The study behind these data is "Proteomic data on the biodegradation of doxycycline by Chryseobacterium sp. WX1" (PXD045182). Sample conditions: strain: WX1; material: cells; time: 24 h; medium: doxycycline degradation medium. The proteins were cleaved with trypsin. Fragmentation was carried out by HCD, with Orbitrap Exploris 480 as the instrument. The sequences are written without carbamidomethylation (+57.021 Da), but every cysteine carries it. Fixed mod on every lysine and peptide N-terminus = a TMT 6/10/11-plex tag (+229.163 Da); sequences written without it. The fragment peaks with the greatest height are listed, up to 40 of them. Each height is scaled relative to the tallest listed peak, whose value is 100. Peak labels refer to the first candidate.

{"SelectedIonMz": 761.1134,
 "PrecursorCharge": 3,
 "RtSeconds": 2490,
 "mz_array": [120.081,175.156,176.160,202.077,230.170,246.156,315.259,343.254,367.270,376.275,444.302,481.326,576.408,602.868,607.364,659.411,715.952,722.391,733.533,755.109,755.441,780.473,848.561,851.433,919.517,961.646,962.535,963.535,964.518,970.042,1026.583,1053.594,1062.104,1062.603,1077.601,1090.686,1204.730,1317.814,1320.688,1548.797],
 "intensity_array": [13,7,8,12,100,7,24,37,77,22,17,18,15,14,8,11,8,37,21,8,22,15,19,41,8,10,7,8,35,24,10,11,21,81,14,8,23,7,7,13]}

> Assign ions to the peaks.
y1 = 376.275; y2 = 733.533; y2^2 = 367.270; y3 = 848.561; y4 = 961.646; y4^2 = 481.326; y5 = 1090.686; y6 = 1204.730; y6^2 = 602.868; y7 = 1317.814; y7^2 = 659.411; y8^2 = 715.952; y9^2 = 780.473; y11^2 = 919.517; y12^2 = 970.042; b1 = 343.254; b2 = 444.302; b3 = 607.364; b4 = 722.391; b5 = 851.433; b6 = 964.518; b7 = 1077.601; b9 = 1320.688; b11 = 1548.797; a1 = 315.259; prec-H2O^3 = 755.109; prec-NH3^3 = 755.441; intact tag = 230.170

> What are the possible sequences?
ITYDELINEIDKK [0.99]